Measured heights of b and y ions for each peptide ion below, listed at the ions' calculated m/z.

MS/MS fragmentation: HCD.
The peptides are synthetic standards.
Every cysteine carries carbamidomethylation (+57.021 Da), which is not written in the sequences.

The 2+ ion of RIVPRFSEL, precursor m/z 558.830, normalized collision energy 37
132.1019	27	y1
261.1445	5	y2
270.1924	9	b2
311.7110	52	b5²⁺
369.2609	88	b3
385.2452	5	b6²⁺
428.7612	10	b7²⁺
466.3136	6	b4
493.2825	35	b8²⁺
748.3988	76	y6
847.4672	100	y7
960.5513	77	y8

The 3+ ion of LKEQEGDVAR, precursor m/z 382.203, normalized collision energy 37
173.1159	1	y3²⁺
175.1190	76	y1
242.1863	11	b2
246.1561	89	y2
259.1401	1	y5²⁺
345.2245	100	y3
371.2289	7	b3
452.2120	2	y8²⁺
460.2514	34	y4
516.2595	3	y9²⁺
517.2729	53	y5
646.3155	15	y6
774.3741	12	y7
800.3785	1	b7
903.4166	13	y8

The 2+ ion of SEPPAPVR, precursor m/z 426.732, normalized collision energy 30
175.1190	11	y1
217.0819	12	b2
270.1686	29	y5²⁺
318.6950	100	y6²⁺
371.2401	8	y3
442.2773	8	y4
539.3300	61	y5
636.3828	41	y6

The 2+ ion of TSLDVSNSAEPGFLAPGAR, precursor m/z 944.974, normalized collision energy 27
175.1190	2	y1
189.0870	4	b2
246.1561	1	y2
302.1711	1	b3
303.1775	1	y3
400.2303	46	y4
417.1980	19	b4
443.2507	1	y9²⁺
471.2674	20	y5
516.2664	10	b5
584.3515	8	y6
603.2985	3	b6
717.3414	2	b7
731.4199	2	y7
736.8782	1	y15²⁺
788.4413	3	y8
804.3734	4	b8
850.9338	1	y17²⁺
875.4105	3	b9
885.4941	100	y9
1004.4531	11	b10
1014.5367	23	y10
1085.5739	20	y11
1158.5273	1	b12
1172.6058	16	y12
1286.6488	16	y13
1305.5957	1	b13
1373.6808	37	y14
1418.6798	2	b14
1472.7493	6	y15
1489.7169	3	b15
1587.7761	4	y16

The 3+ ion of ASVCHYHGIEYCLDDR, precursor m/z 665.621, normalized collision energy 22
159.0764	9	b2
175.1190	17	y1
290.1459	64	y2
405.1729	12	y3
418.1755	3	b4
421.1791	11	y6²⁺
428.1819	23	b7²⁺
456.6927	20	b8²⁺
513.2347	51	b9²⁺
518.2569	15	y4
555.2344	4	b5
577.7560	80	b10²⁺
639.2826	5	y10²⁺
659.2877	41	b11²⁺
678.2875	28	y5
720.8143	14	y11²⁺
739.3030	24	b12²⁺
789.3437	23	y12²⁺
795.8450	8	b13²⁺
841.3509	43	y6
853.3585	100	b14²⁺
855.3566	10	b7
869.3590	53	y13²⁺
910.8720	23	b15²⁺
918.8932	21	y14²⁺
970.3935	45	y7
1025.4622	4	b9
1140.4990	13	y9
1154.5048	3	b10

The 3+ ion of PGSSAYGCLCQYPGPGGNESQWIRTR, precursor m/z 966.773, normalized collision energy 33
155.0815	32	b2
175.1190	12	y1
242.1135	25	b3
276.1666	4	y2
329.1456	10	b4
400.1827	14	b5
563.2460	7	b6
652.3287	3	y11²⁺
700.8551	12	y12²⁺
729.3658	17	y13²⁺
777.8922	100	y14²⁺
859.4239	28	y15²⁺
923.4532	11	y16²⁺
1003.4685	25	y17²⁺
1060.0105	14	y18²⁺
1140.0259	16	y19²⁺
1168.5366	64	y20²⁺
1250.0682	56	y21²⁺
1285.5868	25	y22²⁺
1329.1028	16	y23²⁺
1372.6188	19	y24²⁺
1554.7772	5	y14

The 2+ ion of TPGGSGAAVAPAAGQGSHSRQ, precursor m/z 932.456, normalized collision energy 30
528.2413	11	b7
599.2784	17	b8
698.3468	18	b9
769.3839	19	b10
833.4062	11	y19²⁺
856.4020	14	y8
859.4219	13	b20²⁺
881.9326	10	y20²⁺
1095.5291	100	y11
1166.5662	63	y12
1265.6345	24	y13
1336.6716	26	y14

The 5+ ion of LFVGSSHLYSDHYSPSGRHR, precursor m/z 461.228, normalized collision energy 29
175.1190	28	y1
261.1598	21	b2
312.1779	8	y2
366.1847	8	y9³⁺
398.7123	16	y7²⁺
421.2320	11	b8²⁺
480.2439	22	y8²⁺
548.7734	42	y9²⁺
571.2731	28	y14³⁺
600.2838	16	y15³⁺
629.2944	17	y16³⁺
648.3016	100	y17³⁺
649.8029	14	y11²⁺
681.3244	10	y18³⁺
731.3345	29	y12²⁺
787.8766	17	y13²⁺

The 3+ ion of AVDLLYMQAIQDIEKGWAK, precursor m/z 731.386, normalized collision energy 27
147.1128	5	y1
171.1128	26	b2
218.1499	6	y2
286.1397	48	b3
399.2238	20	b4
461.2507	4	y4
512.3079	16	b5
589.3456	6	y5
629.8431	9	y11²⁺
693.8724	15	y12²⁺
718.3882	3	y6
759.3927	43	y13²⁺
831.4723	3	y7
840.9243	100	y14²⁺
897.4664	60	y15²⁺
946.4993	8	y8
954.0084	19	y16²⁺
1011.5219	55	y17²⁺
1074.5579	10	y9
1187.6418	7	y10
1258.6790	7	y11
1386.7375	3	y12
1517.7781	2	y13

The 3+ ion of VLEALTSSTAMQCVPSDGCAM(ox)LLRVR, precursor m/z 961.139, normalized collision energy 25
175.1190	5	y1
213.1598	51	b2
342.2024	30	b3
413.2395	50	b4
526.3235	21	b5
546.2943	11	y9²⁺
627.3712	8	b6
695.8501	36	y12²⁺
714.4033	4	b7
745.3843	11	y13²⁺
825.3997	15	y14²⁺
889.4290	27	y15²⁺
954.9492	34	y16²⁺
990.4677	25	y17²⁺
1040.9916	28	y18²⁺
1084.5076	35	y19²⁺
1091.5812	11	y9
1128.0236	63	y20²⁺
1178.5475	100	y21²⁺
1235.0895	33	y22²⁺
1270.6080	24	y23²⁺
1335.1293	35	y24²⁺

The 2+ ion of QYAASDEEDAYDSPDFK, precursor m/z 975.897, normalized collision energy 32
147.1128	19	y1
292.1292	29	b2
294.1812	43	y2
409.2082	11	y3
506.2609	100	y4
593.2930	83	y5
708.3199	38	y6
871.3832	31	y7
942.4203	39	y8
1057.4473	23	y9
1186.4899	35	y10
1315.5325	24	y11
1430.5594	31	y12

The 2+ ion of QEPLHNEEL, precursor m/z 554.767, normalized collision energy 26
132.1019	31	y1
258.1085	41	b2
261.1445	7	y2
355.1612	1	b3
390.1871	2	y3
424.6985	4	b7²⁺
426.2165	22	y7²⁺
489.2198	19	b8²⁺
504.2300	4	y4
605.3042	4	b5
641.2889	17	y5
719.3471	2	b6
754.3730	3	y6
848.3897	5	b7
851.4258	100	y7
977.4323	5	b8
980.4683	2	y8

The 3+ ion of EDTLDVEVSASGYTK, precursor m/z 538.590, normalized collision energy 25
147.1128	8	y1
245.0768	27	b2
278.1423	5	y5²⁺
346.1245	9	b3
357.1768	13	y7²⁺
406.7111	17	y8²⁺
468.2453	8	y4
555.2773	36	y5
574.2355	26	b5
626.3144	32	y6
673.3039	28	b6
713.3464	100	y7
802.3465	63	b7
812.4149	32	y8
941.4575	9	y9